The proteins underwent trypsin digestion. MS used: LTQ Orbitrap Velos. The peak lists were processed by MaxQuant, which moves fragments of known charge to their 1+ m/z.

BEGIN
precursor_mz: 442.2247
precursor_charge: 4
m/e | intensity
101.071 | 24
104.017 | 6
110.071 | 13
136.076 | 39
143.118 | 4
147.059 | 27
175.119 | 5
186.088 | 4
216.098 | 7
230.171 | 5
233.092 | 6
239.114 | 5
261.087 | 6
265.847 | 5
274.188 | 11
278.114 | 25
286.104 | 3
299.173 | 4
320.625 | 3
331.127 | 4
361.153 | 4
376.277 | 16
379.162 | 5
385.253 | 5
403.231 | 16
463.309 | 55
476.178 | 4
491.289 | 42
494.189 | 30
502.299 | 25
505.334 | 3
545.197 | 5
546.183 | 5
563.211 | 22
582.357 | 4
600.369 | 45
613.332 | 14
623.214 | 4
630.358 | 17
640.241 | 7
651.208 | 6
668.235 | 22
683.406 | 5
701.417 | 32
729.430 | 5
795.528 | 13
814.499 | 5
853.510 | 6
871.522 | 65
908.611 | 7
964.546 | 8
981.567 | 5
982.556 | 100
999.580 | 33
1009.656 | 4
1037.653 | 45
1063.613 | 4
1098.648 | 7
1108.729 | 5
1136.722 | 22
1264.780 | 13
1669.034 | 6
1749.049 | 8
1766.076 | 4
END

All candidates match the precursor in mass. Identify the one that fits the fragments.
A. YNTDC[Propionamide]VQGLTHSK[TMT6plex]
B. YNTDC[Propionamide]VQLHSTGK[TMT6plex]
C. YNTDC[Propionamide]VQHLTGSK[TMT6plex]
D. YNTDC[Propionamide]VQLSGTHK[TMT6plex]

The answer is YNTDC[Propionamide]VQGLTHSK[TMT6plex], option A.

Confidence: 99%
Annotated peaks:
mz,ion
376.28,y1
463.31,y2
600.37,y3
701.42,y4
814.50,y5
871.52,y6
999.58,y7
1098.65,y8
278.11,b2
379.16,b3
494.19,b4
668.24,b5
582.36,y3-H2O
683.41,y4-H2O
853.51,y6-H2O
981.57,y7-H2O
982.56,y7-NH3
491.29,y7-H2O++
261.09,b2-NH3
361.15,b3-H2O
476.18,b4-H2O
651.21,b5-NH3
640.24,a5
186.09,int(QG)
216.10,int(NT)
239.11,int(TH)
299.17,int(QGL)
331.13,int(NTD)
101.07,imm Q
110.07,imm H
136.08,imm Y
230.17,tag ion